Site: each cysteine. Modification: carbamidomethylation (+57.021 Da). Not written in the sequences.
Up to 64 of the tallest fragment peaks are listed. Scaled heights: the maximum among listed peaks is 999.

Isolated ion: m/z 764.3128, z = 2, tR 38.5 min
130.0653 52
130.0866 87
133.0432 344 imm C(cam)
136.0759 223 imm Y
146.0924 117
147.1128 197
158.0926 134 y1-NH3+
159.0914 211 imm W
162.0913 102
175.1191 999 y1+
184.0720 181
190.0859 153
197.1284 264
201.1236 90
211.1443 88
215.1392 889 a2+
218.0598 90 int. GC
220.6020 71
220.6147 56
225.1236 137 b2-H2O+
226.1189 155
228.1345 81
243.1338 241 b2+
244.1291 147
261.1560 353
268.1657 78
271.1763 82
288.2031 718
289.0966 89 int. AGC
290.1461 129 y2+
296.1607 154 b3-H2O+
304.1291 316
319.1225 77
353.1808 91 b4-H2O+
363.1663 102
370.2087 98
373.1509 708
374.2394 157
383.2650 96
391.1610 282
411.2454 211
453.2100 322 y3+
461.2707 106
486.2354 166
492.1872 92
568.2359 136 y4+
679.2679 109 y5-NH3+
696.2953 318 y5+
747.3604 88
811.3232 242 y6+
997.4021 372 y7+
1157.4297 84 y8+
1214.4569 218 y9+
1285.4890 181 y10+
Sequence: ELAGCWDQDYDR 99%
PTMs: only the fixed ones
Chemical formula: C64H90N18O24S
Calculated mass: 1526.6096 Da
Matched intensity: 51%
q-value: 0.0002
Order not shown by the fragments: E1-L2

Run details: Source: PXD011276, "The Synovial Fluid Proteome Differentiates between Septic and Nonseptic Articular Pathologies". The sample was taken from Equus caballus. Sample details: material: synovial fluid; health: healthy; collection: post mortem, abattoir; extract: ProteoMiner low-abundance protein enrichment, on-bead tryptic digest. The digesting enzyme was trypsin. Data acquired on Q Exactive.